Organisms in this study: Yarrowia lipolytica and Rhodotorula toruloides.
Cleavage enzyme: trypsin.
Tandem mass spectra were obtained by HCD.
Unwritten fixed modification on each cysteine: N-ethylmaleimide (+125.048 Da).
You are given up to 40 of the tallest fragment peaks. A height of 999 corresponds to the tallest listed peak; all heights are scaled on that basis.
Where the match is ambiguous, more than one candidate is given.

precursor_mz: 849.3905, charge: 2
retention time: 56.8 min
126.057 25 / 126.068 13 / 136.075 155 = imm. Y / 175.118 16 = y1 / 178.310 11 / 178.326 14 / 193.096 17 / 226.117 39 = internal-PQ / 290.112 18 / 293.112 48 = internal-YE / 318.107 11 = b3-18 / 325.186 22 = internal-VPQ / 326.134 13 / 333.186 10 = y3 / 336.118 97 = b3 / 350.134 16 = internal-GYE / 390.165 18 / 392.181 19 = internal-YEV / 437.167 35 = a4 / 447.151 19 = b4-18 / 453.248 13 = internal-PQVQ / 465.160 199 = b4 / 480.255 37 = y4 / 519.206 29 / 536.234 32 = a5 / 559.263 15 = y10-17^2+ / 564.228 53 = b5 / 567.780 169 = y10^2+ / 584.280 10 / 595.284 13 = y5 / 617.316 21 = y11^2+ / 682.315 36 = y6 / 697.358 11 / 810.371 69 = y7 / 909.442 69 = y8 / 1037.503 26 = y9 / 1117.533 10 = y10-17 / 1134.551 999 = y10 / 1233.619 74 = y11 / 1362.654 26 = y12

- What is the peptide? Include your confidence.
  #1 DGYEVPQVQSDFSAR (very high, 99%)